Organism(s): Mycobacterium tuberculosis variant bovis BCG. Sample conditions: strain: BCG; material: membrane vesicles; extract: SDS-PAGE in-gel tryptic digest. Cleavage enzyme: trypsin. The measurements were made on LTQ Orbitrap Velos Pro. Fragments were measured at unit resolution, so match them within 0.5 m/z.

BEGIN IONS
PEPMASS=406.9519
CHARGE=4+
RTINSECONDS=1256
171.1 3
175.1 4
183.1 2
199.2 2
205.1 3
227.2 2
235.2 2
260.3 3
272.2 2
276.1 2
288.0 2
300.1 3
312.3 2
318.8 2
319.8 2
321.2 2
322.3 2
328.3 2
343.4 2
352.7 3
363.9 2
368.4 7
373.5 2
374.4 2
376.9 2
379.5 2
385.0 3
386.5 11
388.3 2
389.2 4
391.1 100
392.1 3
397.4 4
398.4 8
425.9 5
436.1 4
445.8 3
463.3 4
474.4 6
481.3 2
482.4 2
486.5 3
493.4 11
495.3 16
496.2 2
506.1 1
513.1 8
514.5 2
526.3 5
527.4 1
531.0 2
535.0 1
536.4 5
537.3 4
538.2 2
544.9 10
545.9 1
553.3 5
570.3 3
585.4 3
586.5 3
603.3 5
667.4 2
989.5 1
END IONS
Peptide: M[Oxidation]GDGERIDVVQPHR
Probability correct: 0.99
PTMs: oxidation on M1
Chemical formula: C66H109N23O23S
Monoisotopic mass: 1623.7787 Da
Error: -0.1 ppm
Matched intensity: 50%
Bond coverage: 8 of 13
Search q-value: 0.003
Protein: L-glutamate gamma-semialdehyde dehydrogenase (rocA, O50443)
Position in protein: 52-65
Organism: Mycobacterium tuberculosis
Stretches of unproven order: D3-I7, Q11-P12
Labelled peaks:
175.1	y1
205.1	b2
312.3	y2
388.3	b7(2+)
391.1	y3-H2O
392.1	y3-H2O isotope
425.9	y7(2+)
445.8	b8(2+)
493.4	y13(3+)
495.3	b9(2+)
544.9	b10(2+)
989.5	b9